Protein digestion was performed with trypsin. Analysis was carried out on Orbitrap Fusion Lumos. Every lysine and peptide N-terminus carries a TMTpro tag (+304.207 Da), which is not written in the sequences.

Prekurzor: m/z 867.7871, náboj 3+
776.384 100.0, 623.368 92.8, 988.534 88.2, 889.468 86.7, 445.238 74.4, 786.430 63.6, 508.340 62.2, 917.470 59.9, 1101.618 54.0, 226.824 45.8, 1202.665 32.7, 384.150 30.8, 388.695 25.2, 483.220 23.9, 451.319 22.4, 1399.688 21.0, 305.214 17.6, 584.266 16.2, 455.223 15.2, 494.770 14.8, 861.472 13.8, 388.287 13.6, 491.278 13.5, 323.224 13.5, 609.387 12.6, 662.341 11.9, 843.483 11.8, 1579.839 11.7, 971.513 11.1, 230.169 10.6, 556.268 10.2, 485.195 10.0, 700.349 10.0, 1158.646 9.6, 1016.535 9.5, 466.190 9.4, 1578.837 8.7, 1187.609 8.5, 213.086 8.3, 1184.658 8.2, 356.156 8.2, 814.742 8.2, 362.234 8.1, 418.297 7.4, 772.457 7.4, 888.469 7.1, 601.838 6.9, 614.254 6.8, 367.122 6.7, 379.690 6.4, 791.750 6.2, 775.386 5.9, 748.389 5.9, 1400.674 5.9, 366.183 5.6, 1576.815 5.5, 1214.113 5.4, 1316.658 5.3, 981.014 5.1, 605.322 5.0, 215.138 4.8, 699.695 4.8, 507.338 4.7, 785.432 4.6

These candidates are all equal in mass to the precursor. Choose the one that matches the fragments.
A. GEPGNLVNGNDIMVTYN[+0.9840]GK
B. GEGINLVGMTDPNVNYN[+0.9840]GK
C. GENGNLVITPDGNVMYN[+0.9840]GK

C. Matched b and y ion counts: 6 for A, 6 for B and 18 for C.

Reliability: 99%
Peak assignments:
  451.319 y1
  508.340 y2
  623.368 y3
  786.430 y4
  917.470 y5
  1016.535 y6
  1187.609 y8
  1399.688 y10
  700.349 y10^2
  362.234 b1
  491.278 b2
  605.322 b3
  662.341 b4
  776.384 b5
  889.468 b6
  988.534 b7
  1101.618 b8
  1202.665 b9
  971.513 b7-17
  1184.658 b9-18
  748.389 a5
  861.472 a6
  213.086 int(PD)
  215.138 int(IT)
  384.150 int(PDGN)
  483.220 int(PDGNV)
  305.214 intact tag